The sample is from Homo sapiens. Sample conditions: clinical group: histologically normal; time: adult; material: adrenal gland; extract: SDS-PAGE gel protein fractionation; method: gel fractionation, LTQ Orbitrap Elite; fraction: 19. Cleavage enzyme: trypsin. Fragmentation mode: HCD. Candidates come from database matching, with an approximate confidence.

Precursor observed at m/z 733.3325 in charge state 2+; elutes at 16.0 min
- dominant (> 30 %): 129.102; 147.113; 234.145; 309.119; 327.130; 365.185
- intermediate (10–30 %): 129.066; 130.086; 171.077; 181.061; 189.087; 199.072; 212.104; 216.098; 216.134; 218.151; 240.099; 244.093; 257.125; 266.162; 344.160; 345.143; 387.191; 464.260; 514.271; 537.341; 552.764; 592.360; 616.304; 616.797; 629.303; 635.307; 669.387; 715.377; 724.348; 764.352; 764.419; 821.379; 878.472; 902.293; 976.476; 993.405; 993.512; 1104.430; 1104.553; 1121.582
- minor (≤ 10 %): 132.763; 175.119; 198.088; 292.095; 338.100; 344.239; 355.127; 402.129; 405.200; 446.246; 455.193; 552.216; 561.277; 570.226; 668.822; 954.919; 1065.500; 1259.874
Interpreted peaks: {"y1+ +K": 147.113, "y2+ +S": 234.145, "y3+ +M": 365.185, "y4+ +V": 464.260, "y5+ +K": 592.360, "y7+ +GD": 764.419, "y10++ +QDN": 561.277, "y12++ +SQ": 668.822, "b3+ +ESQ": 345.143, "y1-H2O+": 129.102, "y1-NH3+": 130.086, "y2-H2O+": 216.134, "y4-H2O+": 446.246, "y10-NH3++": 552.764, "y11-H2O++": 616.304, "y11-NH3++": 616.797, "b2-H2O+": 199.072, "b3-H2O+": 327.130, "b4-H2O+": 455.193, "b5-H2O+": 570.226, "a2+": 189.087, "prec-H2O++": 724.348, "int SQ-H2O": 198.088, "int SQ": 216.098, "int QD": 244.093, "int SQQ": 344.160, "int DNGD": 402.129}
Peptide call: ESQQDNGDKVMSK, probability 0.99
Modified residues: none
Molecular formula: C57H96N18O25S
Matched intensity: 58%
Organism: Homo sapiens
Observed mass: 1464.650 Da